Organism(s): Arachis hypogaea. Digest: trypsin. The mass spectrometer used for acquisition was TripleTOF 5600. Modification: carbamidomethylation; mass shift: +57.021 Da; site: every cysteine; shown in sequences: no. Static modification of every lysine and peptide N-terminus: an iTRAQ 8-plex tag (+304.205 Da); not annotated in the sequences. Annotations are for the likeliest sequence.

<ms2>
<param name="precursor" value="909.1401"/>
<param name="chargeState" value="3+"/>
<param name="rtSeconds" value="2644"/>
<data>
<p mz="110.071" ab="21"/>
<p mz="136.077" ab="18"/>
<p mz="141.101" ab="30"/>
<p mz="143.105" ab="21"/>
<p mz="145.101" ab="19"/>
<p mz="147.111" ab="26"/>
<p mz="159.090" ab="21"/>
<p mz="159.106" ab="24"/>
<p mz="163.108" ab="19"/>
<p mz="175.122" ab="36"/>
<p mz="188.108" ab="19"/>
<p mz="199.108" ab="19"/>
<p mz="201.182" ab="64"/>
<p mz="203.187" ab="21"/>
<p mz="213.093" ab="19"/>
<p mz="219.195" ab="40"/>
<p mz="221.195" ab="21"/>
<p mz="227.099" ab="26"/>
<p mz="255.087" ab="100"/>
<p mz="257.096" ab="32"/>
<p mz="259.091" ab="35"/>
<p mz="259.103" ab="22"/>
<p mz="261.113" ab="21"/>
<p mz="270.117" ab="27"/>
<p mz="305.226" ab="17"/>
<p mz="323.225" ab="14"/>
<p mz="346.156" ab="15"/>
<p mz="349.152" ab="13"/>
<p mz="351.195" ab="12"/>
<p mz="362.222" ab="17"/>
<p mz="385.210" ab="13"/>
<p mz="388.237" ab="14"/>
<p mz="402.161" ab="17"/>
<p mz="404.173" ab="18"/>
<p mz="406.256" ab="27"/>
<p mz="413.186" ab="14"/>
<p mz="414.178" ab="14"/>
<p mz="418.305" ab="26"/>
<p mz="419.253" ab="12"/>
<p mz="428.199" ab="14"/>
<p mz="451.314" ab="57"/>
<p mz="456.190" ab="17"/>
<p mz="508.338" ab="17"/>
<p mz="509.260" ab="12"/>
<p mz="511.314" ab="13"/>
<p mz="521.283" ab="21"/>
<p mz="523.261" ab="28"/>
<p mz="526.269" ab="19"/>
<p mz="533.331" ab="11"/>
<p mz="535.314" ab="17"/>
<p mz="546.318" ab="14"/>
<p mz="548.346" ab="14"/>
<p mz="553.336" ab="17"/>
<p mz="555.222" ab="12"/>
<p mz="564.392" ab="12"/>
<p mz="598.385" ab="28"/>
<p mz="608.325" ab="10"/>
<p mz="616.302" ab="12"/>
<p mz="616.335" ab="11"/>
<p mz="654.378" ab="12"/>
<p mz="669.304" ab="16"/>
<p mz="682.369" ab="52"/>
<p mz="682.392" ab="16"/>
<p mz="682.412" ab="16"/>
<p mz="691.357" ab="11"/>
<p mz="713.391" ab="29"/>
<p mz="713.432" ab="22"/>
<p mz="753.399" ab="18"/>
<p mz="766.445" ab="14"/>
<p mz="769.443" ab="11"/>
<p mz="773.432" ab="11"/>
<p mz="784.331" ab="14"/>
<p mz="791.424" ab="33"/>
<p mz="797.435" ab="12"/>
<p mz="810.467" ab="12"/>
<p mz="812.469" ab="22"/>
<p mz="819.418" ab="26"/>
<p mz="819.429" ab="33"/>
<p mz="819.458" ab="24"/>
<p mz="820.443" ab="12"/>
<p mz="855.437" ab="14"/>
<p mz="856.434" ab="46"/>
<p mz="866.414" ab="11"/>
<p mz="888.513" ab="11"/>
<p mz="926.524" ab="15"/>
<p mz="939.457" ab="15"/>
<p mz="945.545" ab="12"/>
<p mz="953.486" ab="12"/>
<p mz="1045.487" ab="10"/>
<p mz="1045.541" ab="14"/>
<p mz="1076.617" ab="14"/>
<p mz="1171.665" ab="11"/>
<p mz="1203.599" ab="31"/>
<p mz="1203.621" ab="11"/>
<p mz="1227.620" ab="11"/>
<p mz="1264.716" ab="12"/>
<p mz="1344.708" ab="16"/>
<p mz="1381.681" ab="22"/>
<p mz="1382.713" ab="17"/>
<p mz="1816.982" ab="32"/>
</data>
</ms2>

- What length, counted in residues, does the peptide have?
  17 residues in total.

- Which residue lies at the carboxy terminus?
  K = lysine.

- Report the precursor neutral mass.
  First m/z − 1.00728, then × 3: 2724.398 Da.

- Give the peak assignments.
  y1+ at 451.31, y2+ at 598.39, y4+ at 812.47, y5+ at 926.52, y9+ at 1381.68, y9++ at 691.36, b1+ at 406.26, b2+ at 553.34, b3+ at 682.37, b4+ at 819.43, b6+ at 1045.54, b6++ at 523.26, b7++ at 616.30, b8+ at 1344.71, b2-H2O+ at 535.31, a3+ at 654.38, internal-FEH at 414.18, immonium H at 110.07, immonium W at 159.09

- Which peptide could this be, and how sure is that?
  {"TFEHPEWLPDGWNVDFK": 0.99}

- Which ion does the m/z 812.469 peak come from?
  m/z 812.469 is assigned as y4+, that is, the last 4 residues (VDFK), charge 1+.